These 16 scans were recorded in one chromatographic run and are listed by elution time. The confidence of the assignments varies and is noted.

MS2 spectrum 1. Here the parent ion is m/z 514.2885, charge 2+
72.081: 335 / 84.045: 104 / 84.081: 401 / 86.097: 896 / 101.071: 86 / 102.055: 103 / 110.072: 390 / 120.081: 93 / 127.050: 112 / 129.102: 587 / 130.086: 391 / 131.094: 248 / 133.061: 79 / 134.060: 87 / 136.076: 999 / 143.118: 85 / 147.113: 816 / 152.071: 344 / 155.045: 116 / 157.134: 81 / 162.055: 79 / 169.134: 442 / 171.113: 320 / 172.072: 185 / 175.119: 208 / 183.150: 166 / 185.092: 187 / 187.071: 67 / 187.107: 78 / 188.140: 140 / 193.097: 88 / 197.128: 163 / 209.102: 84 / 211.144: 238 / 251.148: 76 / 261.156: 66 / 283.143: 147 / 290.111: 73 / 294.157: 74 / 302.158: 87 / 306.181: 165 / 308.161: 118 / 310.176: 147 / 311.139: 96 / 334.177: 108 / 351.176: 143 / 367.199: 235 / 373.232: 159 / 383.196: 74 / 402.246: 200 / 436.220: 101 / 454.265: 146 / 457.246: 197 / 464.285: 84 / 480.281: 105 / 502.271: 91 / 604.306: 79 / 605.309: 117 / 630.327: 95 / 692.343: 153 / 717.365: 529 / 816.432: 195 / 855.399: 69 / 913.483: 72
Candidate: LPVSQAQQR via the M+1 peak 0.90
Monoisotopic mass: 1025.5618 Da
Explained intensity: 25%
Assigned peaks:
- 86.097: imm. L/I
- 717.365: y6
- 72.081: imm. V
- 211.144: b2
- 175.119: y1
- 457.246: y8 2+
- 816.432: y7
- 183.150: a2
- 84.045: imm. Q-NH3
- 630.327: y5
- 502.271: y4
- 101.071: imm. Q
- 913.483: y8

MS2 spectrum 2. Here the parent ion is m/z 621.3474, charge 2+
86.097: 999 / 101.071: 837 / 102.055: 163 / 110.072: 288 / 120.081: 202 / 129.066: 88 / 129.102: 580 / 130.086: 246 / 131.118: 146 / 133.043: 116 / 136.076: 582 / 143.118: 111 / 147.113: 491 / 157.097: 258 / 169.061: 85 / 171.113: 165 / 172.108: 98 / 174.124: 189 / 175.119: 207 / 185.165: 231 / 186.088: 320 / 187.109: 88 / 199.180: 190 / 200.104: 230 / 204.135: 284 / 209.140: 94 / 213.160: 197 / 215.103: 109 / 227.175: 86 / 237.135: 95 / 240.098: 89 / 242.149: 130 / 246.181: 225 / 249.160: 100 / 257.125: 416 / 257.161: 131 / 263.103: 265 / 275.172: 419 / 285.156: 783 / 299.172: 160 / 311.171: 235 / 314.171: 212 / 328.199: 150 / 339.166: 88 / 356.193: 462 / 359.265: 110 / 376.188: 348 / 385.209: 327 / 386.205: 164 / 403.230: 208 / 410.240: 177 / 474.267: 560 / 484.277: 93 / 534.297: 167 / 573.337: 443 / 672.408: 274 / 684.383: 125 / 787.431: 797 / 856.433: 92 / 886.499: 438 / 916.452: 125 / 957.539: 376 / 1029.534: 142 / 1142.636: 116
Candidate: VGQAVDVVAQAGK 0.99
Monoisotopic mass: 1240.6776 Da
Precursor error: +2.2 ppm
Explained intensity: 63%
Assigned peaks:
- 101.071: imm. Q
- 787.431: y8
- 285.156: b3
- 129.102: a2
- 474.267: y5
- 147.113: y1
- 356.193: b4
- 573.337: y6
- 886.499: y9
- 275.172: y3
- 257.125: int. GQA
- 957.539: y10
- 385.209: y8-H2O 2+
- 186.088: int. GQ
- 204.135: y2
- 672.408: y7
- 157.097: b2
- 130.086: y1-NH3
- 200.104: int. QA
- 314.171: int. VDV
- 403.230: y4
- 534.297: y11-H2O 2+
- 171.113: int. AV
- 386.205: y4-NH3
- 299.172: int. QAV
- 328.199: a4
- 257.161: a3
- 143.118: int. AV-CO
- 215.103: int. VD
- 172.108: int. QA-CO
- 187.109: y2-NH3
- 129.066: int. AG
- 339.166: b4-NH3

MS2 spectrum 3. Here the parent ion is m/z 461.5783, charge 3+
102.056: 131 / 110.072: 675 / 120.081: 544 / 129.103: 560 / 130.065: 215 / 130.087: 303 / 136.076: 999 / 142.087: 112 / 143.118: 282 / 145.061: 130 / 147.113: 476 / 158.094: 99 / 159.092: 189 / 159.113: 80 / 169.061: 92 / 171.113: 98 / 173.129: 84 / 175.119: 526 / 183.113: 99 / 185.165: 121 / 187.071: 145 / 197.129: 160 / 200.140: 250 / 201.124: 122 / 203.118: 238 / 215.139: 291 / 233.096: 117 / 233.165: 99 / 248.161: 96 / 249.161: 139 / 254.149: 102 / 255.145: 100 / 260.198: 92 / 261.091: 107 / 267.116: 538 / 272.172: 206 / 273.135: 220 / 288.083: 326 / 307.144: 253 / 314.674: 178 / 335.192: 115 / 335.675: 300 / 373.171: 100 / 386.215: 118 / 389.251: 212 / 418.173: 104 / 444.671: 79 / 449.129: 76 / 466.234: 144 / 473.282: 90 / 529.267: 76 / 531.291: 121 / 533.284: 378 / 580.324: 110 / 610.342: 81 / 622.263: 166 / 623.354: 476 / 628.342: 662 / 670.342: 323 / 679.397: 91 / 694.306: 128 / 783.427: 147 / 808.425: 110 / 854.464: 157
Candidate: KN[Deamidated]GDIALHFNPR 0.95
Monoisotopic mass: 1381.7102 Da
Precursor error: +2.0 ppm
Explained intensity: 28%
Assigned peaks:
- 110.072: imm. H
- 120.081: imm. F
- 175.119: y1
- 533.284: y4
- 288.083: int. N[Deamidated]GD
- 670.342: y5
- 335.675: y5 2+
- 272.172: y2
- 854.464: y7
- 783.427: y6
- 386.215: y3
- 255.145: y2-NH3
- 158.094: y1-NH3
- 529.267: b5

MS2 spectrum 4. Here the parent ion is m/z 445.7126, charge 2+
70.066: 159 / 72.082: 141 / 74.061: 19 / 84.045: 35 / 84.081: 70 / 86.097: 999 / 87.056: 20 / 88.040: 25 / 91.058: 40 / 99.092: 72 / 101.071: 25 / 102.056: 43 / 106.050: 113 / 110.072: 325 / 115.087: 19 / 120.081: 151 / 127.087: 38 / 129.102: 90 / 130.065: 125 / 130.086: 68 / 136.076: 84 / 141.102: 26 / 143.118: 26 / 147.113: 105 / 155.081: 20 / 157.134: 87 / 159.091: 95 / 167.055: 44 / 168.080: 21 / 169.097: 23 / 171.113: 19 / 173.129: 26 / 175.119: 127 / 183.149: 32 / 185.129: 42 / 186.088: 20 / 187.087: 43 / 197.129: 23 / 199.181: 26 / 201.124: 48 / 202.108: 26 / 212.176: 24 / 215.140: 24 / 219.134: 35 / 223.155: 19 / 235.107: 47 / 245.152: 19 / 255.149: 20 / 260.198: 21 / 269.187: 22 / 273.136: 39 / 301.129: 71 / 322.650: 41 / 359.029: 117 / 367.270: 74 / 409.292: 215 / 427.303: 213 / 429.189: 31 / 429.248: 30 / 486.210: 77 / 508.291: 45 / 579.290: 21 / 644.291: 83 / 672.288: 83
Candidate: HYGAGWLS 0.60
Assigned peaks:
- 86.097: imm. L/I
- 110.072: imm. H
- 106.050: y1
- 159.091: imm. W
- 136.076: imm. Y
- 672.288: b6
- 644.291: a6
- 486.210: b5
- 301.129: b2
- 201.124: y2-H2O
- 273.136: a2
- 219.134: y2
- 429.189: b4
- 88.040: y1-H2O
- 186.088: int. GAG

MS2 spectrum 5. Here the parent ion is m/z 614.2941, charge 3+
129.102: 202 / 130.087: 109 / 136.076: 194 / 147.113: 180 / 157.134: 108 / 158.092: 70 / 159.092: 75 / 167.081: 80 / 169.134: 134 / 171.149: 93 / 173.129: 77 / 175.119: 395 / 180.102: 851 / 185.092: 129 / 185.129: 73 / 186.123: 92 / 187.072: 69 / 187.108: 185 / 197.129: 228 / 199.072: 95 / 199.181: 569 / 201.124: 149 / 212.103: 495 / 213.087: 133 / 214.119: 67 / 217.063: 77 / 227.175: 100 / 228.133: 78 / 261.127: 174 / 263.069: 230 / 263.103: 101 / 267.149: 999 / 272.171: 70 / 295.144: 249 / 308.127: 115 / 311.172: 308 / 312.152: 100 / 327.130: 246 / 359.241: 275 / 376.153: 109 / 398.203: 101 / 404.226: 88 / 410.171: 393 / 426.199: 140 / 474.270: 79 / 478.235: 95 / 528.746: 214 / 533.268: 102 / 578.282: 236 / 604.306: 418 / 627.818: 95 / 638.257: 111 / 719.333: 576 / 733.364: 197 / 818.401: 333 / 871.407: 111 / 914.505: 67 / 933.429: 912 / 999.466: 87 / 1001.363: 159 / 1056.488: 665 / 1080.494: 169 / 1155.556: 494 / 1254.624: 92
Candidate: IM[Oxidation]DPNVVGQN[Ammonia-loss]HYDIAR 0.65; alternatively IM[Oxidation]DPNVVGQ[Ammonia-loss]NHYDIAR 0.05
The site of the modification is ambiguous.
Assigned peaks (top candidate):
- 1056.488: y9
- 1155.556: y10
- 175.119: y1
- 311.172: int. PNV
- 359.241: y3
- 327.130: int. DPN
- 578.282: y10 2+
- 197.129: b2-CH4SO
- 528.746: y9 2+
- 733.364: y13 2+
- 136.076: imm. Y
- 261.127: b2
- 426.199: int. DPNV
- 871.407: y7
- 376.153: b3
- 627.818: y11 2+
- 1254.624: y11
- 999.466: y8
- 474.270: y4
- 158.092: y1-NH3

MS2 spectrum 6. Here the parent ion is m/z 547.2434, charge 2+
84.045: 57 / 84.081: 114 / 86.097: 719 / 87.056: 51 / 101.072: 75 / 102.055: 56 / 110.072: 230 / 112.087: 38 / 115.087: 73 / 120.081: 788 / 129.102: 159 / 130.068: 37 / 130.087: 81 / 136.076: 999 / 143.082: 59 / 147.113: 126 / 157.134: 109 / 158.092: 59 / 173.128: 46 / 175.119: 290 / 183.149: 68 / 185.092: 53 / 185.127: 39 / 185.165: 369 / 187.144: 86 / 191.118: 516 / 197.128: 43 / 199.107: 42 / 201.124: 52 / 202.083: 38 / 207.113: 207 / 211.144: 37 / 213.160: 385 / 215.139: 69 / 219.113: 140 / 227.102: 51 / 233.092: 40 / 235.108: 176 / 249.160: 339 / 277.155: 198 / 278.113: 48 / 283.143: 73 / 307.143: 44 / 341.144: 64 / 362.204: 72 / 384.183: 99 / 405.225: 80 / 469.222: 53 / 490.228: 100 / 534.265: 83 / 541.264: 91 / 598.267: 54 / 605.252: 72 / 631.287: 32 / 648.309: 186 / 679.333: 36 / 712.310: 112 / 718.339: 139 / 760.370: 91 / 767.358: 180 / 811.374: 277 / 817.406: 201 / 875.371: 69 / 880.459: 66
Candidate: AFYNEFM[Oxidation]R 0.80
Assigned peaks:
- 136.076: imm. Y
- 120.081: imm. F
- 191.118: a2
- 175.119: y1
- 811.374: y6-CH4SO
- 648.309: y5-CH4SO
- 219.113: b2
- 712.310: y5
- 534.265: y4-CH4SO
- 405.225: y3-CH4SO
- 875.371: y6
- 158.092: y1-NH3
- 84.045: imm. E-H2O
- 102.055: imm. E
- 598.267: y4
- 469.222: y3
- 87.056: imm. N
- 112.087: imm. R-NH3

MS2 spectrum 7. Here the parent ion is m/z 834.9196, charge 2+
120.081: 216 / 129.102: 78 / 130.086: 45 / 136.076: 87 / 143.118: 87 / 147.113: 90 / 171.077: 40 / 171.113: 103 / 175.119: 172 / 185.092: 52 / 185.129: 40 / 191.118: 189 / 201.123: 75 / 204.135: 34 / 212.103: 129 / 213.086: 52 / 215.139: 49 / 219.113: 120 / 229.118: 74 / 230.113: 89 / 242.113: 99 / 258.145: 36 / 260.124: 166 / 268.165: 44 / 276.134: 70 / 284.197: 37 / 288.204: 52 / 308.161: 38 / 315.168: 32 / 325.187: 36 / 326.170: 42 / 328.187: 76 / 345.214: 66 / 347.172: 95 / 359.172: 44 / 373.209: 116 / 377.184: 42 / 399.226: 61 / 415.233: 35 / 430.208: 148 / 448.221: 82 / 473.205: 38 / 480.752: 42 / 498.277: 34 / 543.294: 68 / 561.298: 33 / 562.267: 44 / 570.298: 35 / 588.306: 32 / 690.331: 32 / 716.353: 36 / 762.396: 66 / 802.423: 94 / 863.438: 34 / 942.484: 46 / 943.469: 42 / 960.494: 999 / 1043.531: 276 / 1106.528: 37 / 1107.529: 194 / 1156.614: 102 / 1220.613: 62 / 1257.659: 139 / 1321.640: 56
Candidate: AFQTLM[Oxidation]PTSC[Carbamidomethyl]QVIR via the M+1 peak 0.99
Monoisotopic mass: 1666.8171 Da
Explained intensity: 64%
Assigned peaks:
- 960.494: y8
- 1043.531: y9-CH4SO
- 120.081: imm. F
- 1107.529: y9
- 191.118: a2
- 175.119: y1
- 430.208: b4-H2O
- 1257.659: y11-CH4SO
- 212.103: int. QT-H2O
- 219.113: b2
- 1156.614: y10-CH4SO
- 347.172: b3
- 230.113: int. QT
- 448.221: b4
- 276.134: int. FQ
- 543.294: b5-H2O
- 762.396: y6
- 1220.613: y10
- 288.204: y2
- 215.139: int. TL
- 942.484: y8-H2O
- 359.172: int. FQT-H2O
- 377.184: int. FQT
- 943.469: y8-NH3
- 480.752: y8 2+
- 716.353: y12-H2O 2+
- 863.438: y7
- 561.298: b5
- 690.331: b6-H2O

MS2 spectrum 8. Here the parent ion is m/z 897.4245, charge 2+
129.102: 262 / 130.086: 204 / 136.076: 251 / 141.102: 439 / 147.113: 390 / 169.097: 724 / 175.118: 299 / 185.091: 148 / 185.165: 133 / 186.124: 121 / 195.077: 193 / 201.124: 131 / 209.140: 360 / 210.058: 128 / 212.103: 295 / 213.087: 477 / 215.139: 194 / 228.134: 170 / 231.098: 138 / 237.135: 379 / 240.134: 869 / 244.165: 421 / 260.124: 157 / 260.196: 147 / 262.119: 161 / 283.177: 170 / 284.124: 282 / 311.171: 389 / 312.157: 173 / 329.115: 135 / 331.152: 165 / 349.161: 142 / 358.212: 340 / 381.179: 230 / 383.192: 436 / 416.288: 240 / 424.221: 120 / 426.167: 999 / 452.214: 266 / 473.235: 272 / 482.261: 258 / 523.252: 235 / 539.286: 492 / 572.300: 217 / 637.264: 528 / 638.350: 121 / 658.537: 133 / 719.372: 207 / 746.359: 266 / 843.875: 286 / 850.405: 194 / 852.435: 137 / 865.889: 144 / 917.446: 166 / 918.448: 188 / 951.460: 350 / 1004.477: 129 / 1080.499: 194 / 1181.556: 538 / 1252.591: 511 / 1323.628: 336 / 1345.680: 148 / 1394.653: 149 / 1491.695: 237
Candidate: ETAPAAATETMFVDNPK via the M+1 peak 0.99
Monoisotopic mass: 1791.8349 Da
Explained intensity: 45%
Assigned peaks:
- 240.134: int. APA
- 1181.556: y10
- 1252.591: y11
- 213.087: b2-H2O
- 244.165: y2
- 147.113: y1
- 311.171: int. APAA
- 951.460: y8
- 358.212: y3
- 1323.628: y12
- 284.124: b3-H2O
- 473.235: y4
- 452.214: b5-H2O
- 746.359: y14 2+
- 129.102: y1-H2O
- 1491.695: y14
- 523.252: b6-H2O
- 381.179: b4-H2O
- 572.300: y5
- 719.372: y6
- 130.086: y1-NH3
- 850.405: y7
- 1080.499: y9
- 1394.653: y13
- 231.098: b2

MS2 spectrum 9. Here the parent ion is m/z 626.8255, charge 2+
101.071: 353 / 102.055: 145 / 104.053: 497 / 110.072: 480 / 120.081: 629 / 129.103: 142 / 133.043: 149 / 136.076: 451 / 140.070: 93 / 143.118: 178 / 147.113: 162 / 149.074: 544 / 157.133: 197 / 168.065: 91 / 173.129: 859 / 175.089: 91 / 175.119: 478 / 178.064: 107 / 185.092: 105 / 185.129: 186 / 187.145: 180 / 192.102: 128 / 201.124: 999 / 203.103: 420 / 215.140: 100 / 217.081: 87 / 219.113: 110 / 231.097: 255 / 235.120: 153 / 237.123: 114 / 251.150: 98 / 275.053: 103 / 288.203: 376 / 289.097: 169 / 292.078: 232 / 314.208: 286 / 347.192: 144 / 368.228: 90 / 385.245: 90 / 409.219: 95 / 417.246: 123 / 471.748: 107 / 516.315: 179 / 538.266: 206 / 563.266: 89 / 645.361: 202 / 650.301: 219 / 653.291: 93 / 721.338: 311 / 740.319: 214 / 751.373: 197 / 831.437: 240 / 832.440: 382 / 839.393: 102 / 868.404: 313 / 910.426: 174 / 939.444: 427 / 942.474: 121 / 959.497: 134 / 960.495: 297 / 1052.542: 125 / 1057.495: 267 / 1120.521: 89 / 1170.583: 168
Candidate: SLIAFASSEAEK 0.99
Monoisotopic mass: 1251.6347 Da
Precursor error: +1.4 ppm
Explained intensity: 32%
Assigned peaks:
- 201.124: b2
- 173.129: a2
- 120.081: imm. F
- 939.444: y9
- 868.404: y8
- 721.338: y7
- 314.208: b3
- 650.301: y6
- 147.113: y1
- 102.055: imm. E
- 347.192: y3
- 129.103: y1-H2O
- 385.245: b4
- 563.266: y5

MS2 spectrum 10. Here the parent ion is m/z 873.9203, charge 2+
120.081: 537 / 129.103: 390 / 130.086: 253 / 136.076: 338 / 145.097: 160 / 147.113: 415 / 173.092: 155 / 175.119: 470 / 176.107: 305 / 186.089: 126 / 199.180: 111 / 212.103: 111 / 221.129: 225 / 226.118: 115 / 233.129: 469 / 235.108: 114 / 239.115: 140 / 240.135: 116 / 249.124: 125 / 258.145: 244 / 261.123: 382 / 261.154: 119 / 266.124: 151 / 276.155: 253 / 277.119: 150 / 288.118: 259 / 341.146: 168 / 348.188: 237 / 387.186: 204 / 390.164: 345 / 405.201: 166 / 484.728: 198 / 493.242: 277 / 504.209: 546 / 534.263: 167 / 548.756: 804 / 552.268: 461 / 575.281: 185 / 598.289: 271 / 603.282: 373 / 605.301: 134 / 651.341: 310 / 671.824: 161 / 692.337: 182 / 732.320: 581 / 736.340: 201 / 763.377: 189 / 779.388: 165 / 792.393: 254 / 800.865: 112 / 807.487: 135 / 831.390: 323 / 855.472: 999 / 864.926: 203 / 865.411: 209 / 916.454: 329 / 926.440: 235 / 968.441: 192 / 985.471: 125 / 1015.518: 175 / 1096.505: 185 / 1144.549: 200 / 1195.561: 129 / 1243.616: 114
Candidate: FTSDQQLYASAWSNK via the M+1 peak 0.90
Monoisotopic mass: 1744.8057 Da
Explained intensity: 23%
Assigned peaks:
- 120.081: imm. F
- 147.113: y1
- 129.103: y1-H2O
- 136.076: imm. Y
- 130.086: y1-NH3
- 348.188: y3
- 926.440: y8
- 221.129: a2
- 763.377: y7
- 575.281: y10-H2O 2+
- 692.337: y6
- 534.263: y4
- 605.301: y5
- 249.124: b2
- 261.154: y2

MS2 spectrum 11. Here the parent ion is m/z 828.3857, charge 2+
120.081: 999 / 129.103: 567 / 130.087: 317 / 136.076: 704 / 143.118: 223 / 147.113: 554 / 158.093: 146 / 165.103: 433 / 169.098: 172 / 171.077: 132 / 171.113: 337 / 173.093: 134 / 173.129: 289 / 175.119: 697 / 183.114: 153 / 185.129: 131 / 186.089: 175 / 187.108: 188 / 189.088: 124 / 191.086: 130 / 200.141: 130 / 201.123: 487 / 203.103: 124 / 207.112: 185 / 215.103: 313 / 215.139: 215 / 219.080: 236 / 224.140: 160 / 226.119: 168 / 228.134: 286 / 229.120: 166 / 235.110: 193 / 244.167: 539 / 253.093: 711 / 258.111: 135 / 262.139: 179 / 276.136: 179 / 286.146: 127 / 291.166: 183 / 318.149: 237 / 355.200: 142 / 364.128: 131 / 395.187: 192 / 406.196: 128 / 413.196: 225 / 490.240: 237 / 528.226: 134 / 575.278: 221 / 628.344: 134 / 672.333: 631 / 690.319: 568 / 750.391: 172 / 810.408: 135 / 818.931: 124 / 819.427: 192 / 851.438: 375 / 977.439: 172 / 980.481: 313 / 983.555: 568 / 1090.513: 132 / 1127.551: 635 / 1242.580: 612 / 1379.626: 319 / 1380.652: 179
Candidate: FQHDFETFLNSNR via the M+1 peak 0.99
Monoisotopic mass: 1653.7536 Da
Explained intensity: 32%
Assigned peaks:
- 120.081: imm. F
- 175.119: y1
- 1127.551: y9
- 1242.580: y10
- 690.319: y11 2+
- 851.438: y7
- 1379.626: y11
- 980.481: y8
- 490.240: y4
- 413.196: b3
- 395.187: b3-H2O
- 276.136: b2
- 750.391: y6
- 158.093: y1-NH3
- 528.226: b4

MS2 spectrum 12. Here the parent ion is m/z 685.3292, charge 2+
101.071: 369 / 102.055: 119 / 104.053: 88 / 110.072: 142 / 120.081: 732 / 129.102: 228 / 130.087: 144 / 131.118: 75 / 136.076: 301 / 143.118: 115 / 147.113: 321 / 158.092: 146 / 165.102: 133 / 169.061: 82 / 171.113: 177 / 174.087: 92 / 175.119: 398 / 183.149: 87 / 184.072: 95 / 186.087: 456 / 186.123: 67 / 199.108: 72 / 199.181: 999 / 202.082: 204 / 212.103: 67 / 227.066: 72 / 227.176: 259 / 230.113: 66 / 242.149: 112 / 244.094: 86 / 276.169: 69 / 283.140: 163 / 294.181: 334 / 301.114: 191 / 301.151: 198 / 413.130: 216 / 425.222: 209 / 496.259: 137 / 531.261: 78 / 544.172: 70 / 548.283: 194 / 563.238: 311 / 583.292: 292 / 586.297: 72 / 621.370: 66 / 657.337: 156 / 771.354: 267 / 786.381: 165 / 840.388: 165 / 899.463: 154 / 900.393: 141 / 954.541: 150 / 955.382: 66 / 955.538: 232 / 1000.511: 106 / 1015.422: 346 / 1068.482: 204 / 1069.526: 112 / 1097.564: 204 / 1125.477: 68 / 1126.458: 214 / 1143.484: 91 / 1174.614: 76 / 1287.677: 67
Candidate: NSVIDYEPFER via the M+1 peak 0.99
Monoisotopic mass: 1367.6357 Da
Explained intensity: 24%
Assigned peaks:
- 120.081: imm. F
- 175.119: y1
- 136.076: imm. Y
- 202.082: b2
- 301.151: b3
- 548.283: y4
- 840.388: y6
- 283.140: b3-H2O
- 158.092: y1-NH3
- 102.055: imm. E
- 184.072: b2-H2O
- 174.087: a2
- 531.261: y4-NH3

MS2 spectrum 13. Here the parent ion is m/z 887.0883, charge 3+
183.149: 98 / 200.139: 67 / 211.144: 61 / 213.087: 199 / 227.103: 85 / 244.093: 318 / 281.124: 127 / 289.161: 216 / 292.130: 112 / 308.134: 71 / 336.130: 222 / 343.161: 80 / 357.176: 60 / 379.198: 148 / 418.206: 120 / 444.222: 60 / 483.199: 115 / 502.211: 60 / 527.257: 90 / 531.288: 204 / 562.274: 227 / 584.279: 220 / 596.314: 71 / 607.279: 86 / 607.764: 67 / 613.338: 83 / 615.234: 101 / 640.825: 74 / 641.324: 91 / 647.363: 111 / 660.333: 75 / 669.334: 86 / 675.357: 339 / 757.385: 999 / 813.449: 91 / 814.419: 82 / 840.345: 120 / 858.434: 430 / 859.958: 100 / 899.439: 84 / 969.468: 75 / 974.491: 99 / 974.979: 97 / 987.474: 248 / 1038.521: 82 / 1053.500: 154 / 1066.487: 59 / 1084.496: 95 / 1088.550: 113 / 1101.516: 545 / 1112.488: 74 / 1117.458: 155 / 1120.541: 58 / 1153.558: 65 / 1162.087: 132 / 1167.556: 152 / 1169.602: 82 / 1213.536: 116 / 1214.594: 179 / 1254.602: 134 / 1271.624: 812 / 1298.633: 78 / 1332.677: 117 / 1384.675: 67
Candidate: HIGM[Oxidation]C[Carbamidomethyl]PQYNPLYDQLTVSEHLK 0.75
Assigned peaks:
- 1117.458: b9
- 1167.556: y19-H2O 2+
- 840.345: b7
- 1332.677: y11
- 615.234: b5
- 974.491: y16 2+
- 813.449: y7
- 613.338: y5
- 1169.602: y10
- 596.314: y5-NH3
- 607.764: b10 2+
- 502.211: b8 2+

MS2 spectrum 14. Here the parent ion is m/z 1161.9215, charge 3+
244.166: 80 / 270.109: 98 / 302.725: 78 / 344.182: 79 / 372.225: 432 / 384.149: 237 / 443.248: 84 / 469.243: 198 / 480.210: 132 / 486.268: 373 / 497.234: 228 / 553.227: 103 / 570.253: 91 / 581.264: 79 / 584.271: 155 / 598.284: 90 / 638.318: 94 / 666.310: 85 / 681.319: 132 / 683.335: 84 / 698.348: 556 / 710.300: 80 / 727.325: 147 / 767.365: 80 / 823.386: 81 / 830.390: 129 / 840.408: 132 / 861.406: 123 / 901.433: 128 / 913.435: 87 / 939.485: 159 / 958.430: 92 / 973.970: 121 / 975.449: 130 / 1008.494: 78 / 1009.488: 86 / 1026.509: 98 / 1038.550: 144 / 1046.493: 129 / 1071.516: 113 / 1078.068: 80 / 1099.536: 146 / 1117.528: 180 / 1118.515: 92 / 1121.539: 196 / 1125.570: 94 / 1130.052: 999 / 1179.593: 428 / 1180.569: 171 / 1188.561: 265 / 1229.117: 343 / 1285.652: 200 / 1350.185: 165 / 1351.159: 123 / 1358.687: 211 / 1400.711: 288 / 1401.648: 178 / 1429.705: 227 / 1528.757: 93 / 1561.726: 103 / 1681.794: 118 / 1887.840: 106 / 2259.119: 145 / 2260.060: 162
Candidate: VSPDGNLTEIVVPSGAHGSHVAGIAAANYPDNPQK via the M+1 peak 0.99
Monoisotopic mass: 3481.7226 Da
Explained intensity: 75%
Assigned peaks:
- 1130.052: y23 2+
- 698.348: y6
- 372.225: y3
- 1179.593: y24 2+
- 486.268: y4
- 1229.117: y25 2+
- 1400.711: y28 2+
- 1188.561: y11
- 384.149: int. PDGN
- 497.234: int. PDGNL
- 1429.705: y14
- 1358.687: y13
- 1285.652: y26 2+
- 469.243: y4-NH3
- 1121.539: y23-NH3 2+
- 1117.528: y10
- 1350.185: y27 2+
- 584.271: y5-NH3
- 1099.536: y10-H2O
- 2259.119: y23
- 681.319: y6-NH3
- 975.449: y8
- 1046.493: y9
- 861.406: y7
- 973.970: y19 2+
- 553.227: b6-NH3
- 270.109: int. PDG
- 1026.509: b10
- 1125.570: b11
- 1528.757: y15
- 958.430: y8-NH3
- 570.253: b6
- 598.284: int. PDGNLT
- 913.435: b9
- 1009.488: y20 2+
- 666.310: b7-NH3
- 443.248: int. TEIV
- 683.335: b7
- 767.365: b8-NH3
- 344.182: int. LTE
- 1008.494: b10-H2O

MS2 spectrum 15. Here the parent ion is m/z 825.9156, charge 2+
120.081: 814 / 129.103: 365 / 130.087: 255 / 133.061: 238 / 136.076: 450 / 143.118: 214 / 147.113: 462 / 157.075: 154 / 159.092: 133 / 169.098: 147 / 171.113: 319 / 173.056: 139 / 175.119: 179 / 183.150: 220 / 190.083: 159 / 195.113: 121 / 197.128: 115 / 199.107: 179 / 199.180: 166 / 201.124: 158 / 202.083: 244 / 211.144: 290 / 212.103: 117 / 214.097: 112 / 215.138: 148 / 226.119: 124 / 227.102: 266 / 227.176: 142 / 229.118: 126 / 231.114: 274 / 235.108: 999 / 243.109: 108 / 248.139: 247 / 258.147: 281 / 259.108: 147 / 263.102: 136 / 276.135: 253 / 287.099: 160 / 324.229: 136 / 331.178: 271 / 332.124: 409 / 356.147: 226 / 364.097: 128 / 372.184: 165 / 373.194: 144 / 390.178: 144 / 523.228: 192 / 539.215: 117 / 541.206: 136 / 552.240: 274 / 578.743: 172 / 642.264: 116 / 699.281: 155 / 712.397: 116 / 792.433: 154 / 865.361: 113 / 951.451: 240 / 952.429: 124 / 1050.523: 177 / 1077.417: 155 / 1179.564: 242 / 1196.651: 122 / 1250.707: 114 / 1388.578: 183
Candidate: QFNPEEISAM[Oxidation]VLQK via the M+1 peak 0.30
Assigned peaks:
- 120.081: imm. F
- 147.113: y1
- 129.103: y1-H2O
- 258.147: y2-NH3
- 130.087: y1-NH3
- 276.135: b2
- 248.139: a2
- 356.147: int. PEE
- 792.433: y7
- 259.108: b2-NH3
- 390.178: b3
- 1196.651: y11-CH4SO

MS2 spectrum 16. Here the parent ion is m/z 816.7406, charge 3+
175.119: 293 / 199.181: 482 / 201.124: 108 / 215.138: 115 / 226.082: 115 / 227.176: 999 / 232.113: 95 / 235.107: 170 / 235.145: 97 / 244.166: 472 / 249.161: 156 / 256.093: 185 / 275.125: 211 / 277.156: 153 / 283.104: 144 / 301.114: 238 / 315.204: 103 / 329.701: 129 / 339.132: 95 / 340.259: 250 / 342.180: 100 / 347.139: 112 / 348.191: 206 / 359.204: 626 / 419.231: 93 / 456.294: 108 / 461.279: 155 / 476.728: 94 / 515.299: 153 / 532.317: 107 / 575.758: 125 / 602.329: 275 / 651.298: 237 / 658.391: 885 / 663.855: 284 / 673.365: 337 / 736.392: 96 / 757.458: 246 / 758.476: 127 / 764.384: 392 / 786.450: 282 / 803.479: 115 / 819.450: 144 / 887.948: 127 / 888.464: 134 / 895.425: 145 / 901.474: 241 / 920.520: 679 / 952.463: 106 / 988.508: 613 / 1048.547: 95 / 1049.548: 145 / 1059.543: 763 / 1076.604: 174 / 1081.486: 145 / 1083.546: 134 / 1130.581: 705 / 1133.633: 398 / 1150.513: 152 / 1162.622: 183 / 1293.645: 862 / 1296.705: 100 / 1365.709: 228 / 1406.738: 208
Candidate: ENGLC[Carbamidomethyl]VSFVDPQSDRDSLLAPK via the M+1 peak 0.60
Assigned peaks:
- 244.166: y2
- 663.855: y12 2+
- 301.114: b3
- 283.104: b3-H2O
- 887.948: y16 2+
- 226.082: b2-H2O
- 315.204: y3

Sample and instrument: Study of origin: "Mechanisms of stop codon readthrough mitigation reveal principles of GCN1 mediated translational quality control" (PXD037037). The study covers Caenorhabditis elegans and Homo sapiens. Proteolytic enzyme: trypsin. Precursors were fragmented using HCD; instrument: Q Exactive HF.